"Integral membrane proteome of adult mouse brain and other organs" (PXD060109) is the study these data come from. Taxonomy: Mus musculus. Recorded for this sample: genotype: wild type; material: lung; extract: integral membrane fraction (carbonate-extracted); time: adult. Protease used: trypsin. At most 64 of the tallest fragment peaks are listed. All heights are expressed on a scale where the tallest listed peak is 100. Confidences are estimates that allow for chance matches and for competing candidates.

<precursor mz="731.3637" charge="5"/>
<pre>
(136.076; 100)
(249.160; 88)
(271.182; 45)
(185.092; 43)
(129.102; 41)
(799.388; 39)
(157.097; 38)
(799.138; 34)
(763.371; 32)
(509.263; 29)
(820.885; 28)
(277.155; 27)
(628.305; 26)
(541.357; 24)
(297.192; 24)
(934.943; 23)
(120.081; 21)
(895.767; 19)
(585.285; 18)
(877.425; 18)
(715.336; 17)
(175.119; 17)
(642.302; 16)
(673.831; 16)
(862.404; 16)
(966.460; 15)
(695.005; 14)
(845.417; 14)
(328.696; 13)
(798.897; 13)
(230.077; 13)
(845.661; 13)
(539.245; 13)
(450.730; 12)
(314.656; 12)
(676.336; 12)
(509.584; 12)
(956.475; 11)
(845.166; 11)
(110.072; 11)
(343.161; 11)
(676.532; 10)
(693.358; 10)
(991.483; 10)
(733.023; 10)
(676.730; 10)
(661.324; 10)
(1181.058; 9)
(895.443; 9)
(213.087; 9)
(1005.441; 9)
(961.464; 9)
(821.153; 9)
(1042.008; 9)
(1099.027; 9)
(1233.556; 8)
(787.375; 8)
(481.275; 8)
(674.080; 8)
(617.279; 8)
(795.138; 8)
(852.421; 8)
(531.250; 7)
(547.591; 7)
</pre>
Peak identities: 175.119 -> y1; 541.357 -> y4; 271.182 -> y4^2; 328.696 -> y5^2; 450.730 -> y7^2; 585.285 -> y10^2; 642.302 -> y12^2; 763.371 -> y15^2; 820.885 -> y16^2; 547.591 -> y16^3; 877.425 -> y17^2; 934.943 -> y18^2; 991.483 -> y19^2; 661.324 -> y19^3; 1042.008 -> y20^2; 695.005 -> y20^3; 1099.027 -> y21^2; 733.023 -> y21^3; 787.375 -> y22^3; 895.443 -> y25^3; 277.155 -> b2; 961.464 -> b28^3; 249.160 -> a2; 157.097 -> int(PS-CO); 185.092 -> int(PS); 213.087 -> int(PD); 230.077 -> int(N[+0.9840]GG); 297.192 -> int(PAK); 343.161 -> int(LN[+0.9840]GG); 481.275 -> int(PSPAK); 136.076 -> imm Y
Shortlist:
* YLPSPAKPDPNLYNTLDLN[+0.9840]GGKGGPGDEDDPLRR, probability 98%
Mods: deamidation on N19
Formula: C159H246N44O55
Theoretical neutral mass: 3651.7805 Da
Error: +0.4 ppm
Intensity explained: 58%
Bond coverage: 17 of 33
From protein: Band 3 anion transport protein (Slc4a1, P04919)
Location: 360-393
Neutral mass: 3651.782 Da
Order taken from the database: Y1-L2, P3-D9, P10-L12, G20-K22, P25-D27, P31-R33